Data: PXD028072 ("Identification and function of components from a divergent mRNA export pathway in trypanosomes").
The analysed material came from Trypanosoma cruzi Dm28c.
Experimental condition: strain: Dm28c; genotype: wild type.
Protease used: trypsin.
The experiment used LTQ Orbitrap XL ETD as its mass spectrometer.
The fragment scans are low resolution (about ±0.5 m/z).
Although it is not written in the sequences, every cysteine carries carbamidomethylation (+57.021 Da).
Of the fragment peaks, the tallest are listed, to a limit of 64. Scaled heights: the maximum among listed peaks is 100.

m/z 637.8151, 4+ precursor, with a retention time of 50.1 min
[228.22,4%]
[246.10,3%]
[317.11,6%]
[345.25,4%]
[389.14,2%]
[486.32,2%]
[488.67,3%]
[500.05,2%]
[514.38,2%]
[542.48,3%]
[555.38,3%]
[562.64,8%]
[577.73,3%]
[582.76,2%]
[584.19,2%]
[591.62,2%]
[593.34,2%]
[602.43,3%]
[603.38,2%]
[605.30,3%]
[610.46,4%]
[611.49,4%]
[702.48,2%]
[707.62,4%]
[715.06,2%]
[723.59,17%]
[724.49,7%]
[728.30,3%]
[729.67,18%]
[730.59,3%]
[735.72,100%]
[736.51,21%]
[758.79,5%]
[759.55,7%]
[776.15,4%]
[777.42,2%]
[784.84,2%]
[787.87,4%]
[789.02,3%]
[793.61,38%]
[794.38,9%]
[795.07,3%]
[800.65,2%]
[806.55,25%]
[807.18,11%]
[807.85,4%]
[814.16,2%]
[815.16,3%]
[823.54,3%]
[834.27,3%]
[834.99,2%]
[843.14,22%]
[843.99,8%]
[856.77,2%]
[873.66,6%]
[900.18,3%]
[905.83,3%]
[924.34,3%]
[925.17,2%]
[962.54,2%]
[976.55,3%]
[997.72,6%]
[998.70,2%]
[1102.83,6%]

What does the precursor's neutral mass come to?
The value is 2547.231 Da, the product of (m/z − 1.00728) and 4.

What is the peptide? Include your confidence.
MGGVPLFTTQAPSKEFEVDEHTK (near certain, 99%)

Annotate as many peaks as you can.
b3 246.10 | b4 345.25 | y4 514.38 | b6 555.38 | b7 702.48 | y12(2+) 723.59 | y6 728.30 | y19(3+) 735.72 | y22(3+) 806.55 | y15(2+) 873.66 | y17(2+) 997.72

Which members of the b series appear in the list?
b3, b4, b6 and b7.

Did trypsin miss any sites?
Missed cleavages: 1; C-terminal to K14.